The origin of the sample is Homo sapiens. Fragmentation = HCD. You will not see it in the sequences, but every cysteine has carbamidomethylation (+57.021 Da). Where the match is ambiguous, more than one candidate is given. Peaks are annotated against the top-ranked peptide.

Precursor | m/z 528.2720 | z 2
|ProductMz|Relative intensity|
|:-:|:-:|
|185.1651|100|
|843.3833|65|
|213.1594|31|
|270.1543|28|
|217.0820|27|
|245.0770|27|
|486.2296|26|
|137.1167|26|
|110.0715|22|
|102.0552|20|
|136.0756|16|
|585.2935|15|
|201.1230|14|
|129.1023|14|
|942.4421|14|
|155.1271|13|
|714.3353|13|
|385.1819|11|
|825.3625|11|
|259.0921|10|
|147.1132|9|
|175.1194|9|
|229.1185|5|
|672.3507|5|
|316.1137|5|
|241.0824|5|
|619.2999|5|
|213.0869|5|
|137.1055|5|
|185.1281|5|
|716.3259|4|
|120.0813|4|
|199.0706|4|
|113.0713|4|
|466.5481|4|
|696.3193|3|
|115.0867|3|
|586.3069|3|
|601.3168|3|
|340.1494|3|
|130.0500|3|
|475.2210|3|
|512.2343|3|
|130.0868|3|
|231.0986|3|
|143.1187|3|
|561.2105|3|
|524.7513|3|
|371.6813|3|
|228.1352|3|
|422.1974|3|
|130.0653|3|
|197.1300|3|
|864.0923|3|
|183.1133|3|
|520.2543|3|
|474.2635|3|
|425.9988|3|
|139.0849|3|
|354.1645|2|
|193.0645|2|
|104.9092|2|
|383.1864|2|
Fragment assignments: a2 at 185.1651, y7 at 843.3833, b2 at 213.1594, y4 at 486.2296, H immonium at 110.0715, E immonium at 102.0552, y5 at 585.2935, int(VE-CO) at 201.1230, y1-H2O at 129.1023, y8 at 942.4421, y6 at 714.3353, y7-H2O at 825.3625, int(EQ[+0.9840]) at 259.0921, y1 at 147.1132, int(VE) at 229.1185, int(EQ[+0.9840]-H2O) at 241.0824, y6-H2O at 696.3193, y1-NH3 at 130.0868, int(EQ[+0.9840]-CO) at 231.0986, y7++ at 422.1974
Possible sequences: {"LVEQ[+0.9840]VDHSK": 0.99}
Mods: deamidation on Q4 | Theoretical neutral mass: 1054.5295 Da | Mass error: -0.0 ppm | Measured neutral mass: 1054.529 Da